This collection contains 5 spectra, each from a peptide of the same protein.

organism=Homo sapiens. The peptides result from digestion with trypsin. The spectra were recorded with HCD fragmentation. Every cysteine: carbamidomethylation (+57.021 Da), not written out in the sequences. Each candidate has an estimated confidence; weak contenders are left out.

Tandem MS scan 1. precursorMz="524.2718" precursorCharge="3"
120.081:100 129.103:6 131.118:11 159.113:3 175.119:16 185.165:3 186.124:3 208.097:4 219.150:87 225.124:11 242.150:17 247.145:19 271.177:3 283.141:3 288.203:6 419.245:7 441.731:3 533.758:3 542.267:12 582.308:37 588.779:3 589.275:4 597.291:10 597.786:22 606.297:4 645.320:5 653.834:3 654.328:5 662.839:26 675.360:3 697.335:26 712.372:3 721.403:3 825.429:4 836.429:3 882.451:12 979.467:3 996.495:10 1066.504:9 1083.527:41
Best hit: FVLQSNGKDYMIR
How sure: 0.99
Not ruled out: none close
Fragment assignments:
m/z 120.081: immonium F
m/z 175.119: y1
m/z 186.124: GK internal
m/z 219.150: a2
m/z 242.150: LQ internal
m/z 247.145: b2
m/z 271.177: y2-17
m/z 283.141: y4-17^2
m/z 288.203: y2
m/z 419.245: y3
m/z 441.731: y7^2
m/z 533.758: y9-17^2
m/z 542.267: y9^2
m/z 582.308: y4
m/z 597.291: y10-18^2
m/z 597.786: y10-17^2
m/z 606.297: y10^2
m/z 653.834: y11-18^2
m/z 654.328: y11-17^2
m/z 662.839: y11^2
m/z 697.335: y5
m/z 712.372: y12^2
m/z 825.429: y6
m/z 882.451: y7
m/z 979.467: y8-17
m/z 996.495: y8
m/z 1066.504: y9-17
m/z 1083.527: y9

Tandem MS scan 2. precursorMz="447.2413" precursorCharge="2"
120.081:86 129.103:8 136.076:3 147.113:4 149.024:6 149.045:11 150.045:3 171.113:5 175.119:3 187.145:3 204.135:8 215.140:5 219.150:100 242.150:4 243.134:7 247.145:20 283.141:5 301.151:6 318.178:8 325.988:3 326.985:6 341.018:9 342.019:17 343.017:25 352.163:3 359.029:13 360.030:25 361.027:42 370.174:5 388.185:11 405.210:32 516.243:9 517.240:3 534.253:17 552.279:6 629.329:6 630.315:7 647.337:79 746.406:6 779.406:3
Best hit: FVLQ(deam)SNGK
How sure: 0.99
Not ruled out: none close
Fragment assignments:
m/z 120.081: immonium F
m/z 129.103: y1-18
m/z 147.113: y1
m/z 204.135: y2
m/z 215.140: LQ(deam)-28 internal
m/z 219.150: a2
m/z 243.134: LQ(deam) internal
m/z 247.145: b2
m/z 301.151: y3-17
m/z 318.178: y3
m/z 388.185: y4-17
m/z 405.210: y4
m/z 516.243: y5-18
m/z 534.253: y5
m/z 629.329: y6-18
m/z 630.315: y6-17
m/z 647.337: y6
m/z 746.406: y7

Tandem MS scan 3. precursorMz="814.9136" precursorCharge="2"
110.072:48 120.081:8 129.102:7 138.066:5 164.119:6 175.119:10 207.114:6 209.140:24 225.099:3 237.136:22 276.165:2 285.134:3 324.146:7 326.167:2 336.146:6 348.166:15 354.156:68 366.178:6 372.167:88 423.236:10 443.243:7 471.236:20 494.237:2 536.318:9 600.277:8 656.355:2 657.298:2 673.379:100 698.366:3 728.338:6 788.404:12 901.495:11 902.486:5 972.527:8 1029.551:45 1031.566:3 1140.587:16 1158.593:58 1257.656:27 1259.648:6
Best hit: SFHVEGALN(deam)HIFTR
How sure: 0.99
Not ruled out: none close
Fragment assignments:
m/z 110.072: immonium H
m/z 120.081: immonium F
m/z 175.119: y1
m/z 207.114: a2
m/z 209.140: HV-28 internal
m/z 237.136: HV internal
m/z 276.165: y2
m/z 285.134: FH internal
m/z 348.166: HVE-18 internal
m/z 354.156: b3-18
m/z 366.178: HVE internal
m/z 372.167: b3
m/z 423.236: y3
m/z 443.243: a4
m/z 471.236: b4
m/z 536.318: y4
m/z 600.277: b5
m/z 656.355: y5-17
m/z 657.298: b6
m/z 673.379: y5
m/z 728.338: b7
m/z 788.404: y6
m/z 901.495: y7
m/z 972.527: y8
m/z 1029.551: y9
m/z 1140.587: y10-18
m/z 1158.593: y10
m/z 1257.656: y11

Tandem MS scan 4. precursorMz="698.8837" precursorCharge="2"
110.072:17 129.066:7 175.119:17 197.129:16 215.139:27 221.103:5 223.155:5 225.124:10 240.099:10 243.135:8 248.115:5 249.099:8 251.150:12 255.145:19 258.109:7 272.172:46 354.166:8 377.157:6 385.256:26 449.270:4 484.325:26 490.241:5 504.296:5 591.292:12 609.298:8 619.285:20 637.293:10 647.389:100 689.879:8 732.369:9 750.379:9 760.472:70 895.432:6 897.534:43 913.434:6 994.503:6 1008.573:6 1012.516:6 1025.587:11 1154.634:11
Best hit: EIQ(deam)QHLYVIPR
How sure: 0.98
Not ruled out: none close
Fragment assignments:
m/z 110.072: immonium H
m/z 175.119: y1
m/z 215.139: a2
m/z 223.155: HL-28 internal
m/z 225.124: b2-18
m/z 243.135: b2
m/z 251.150: HL internal
m/z 255.145: y2-17
m/z 258.109: Q(deam)Q internal
m/z 272.172: y2
m/z 354.166: b3-18
m/z 385.256: y3
m/z 449.270: y7^2
m/z 484.325: y4
m/z 609.298: a5
m/z 619.285: b5-18
m/z 637.293: b5
m/z 647.389: y5
m/z 689.879: p-18^2
m/z 732.369: b6-18
m/z 750.379: b6
m/z 760.472: y6
m/z 895.432: b7-18
m/z 897.534: y7
m/z 994.503: b8-18
m/z 1008.573: y8-17
m/z 1012.516: b8
m/z 1025.587: y8
m/z 1154.634: y9

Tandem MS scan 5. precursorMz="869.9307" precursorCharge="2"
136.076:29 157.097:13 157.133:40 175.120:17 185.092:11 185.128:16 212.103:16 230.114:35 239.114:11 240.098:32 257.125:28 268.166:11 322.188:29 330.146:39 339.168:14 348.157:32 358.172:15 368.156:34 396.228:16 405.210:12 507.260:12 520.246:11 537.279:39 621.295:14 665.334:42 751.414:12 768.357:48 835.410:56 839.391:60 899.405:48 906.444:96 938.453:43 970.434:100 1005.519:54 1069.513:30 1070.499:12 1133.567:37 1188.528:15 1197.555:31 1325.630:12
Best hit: ALTQQQVASM(ox)QSQFR
How sure: 0.99
Not ruled out: none close
Fragment assignments:
m/z 157.133: a2
m/z 175.120: y1
m/z 185.128: b2
m/z 268.166: b3-18
m/z 322.188: y2
m/z 358.172: TQQ internal
m/z 396.228: b4-18
m/z 520.246: y4-17
m/z 537.279: y4
m/z 665.334: y5
m/z 751.414: b7-18
m/z 835.410: y7-64
m/z 899.405: y7
m/z 906.444: y8-64
m/z 970.434: y8
m/z 1005.519: y9-64
m/z 1069.513: y9
m/z 1133.567: y10-64
m/z 1197.555: y10
m/z 1325.630: y11

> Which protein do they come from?
Ferredoxin-fold anticodon-binding domain-containing protein 1 (FDXACB1, Q9BRP7).

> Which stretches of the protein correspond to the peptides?
SFHVEGALNHIFTR (183-196), FVLQSNGK (439-446), FVLQSNGKDYMIR (439-451), ALTQQQVASMQSQFR (598-612), EIQQHLYVIPR (614-624).

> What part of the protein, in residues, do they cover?
The protein has 624 residues and they cover 53 of them (8%).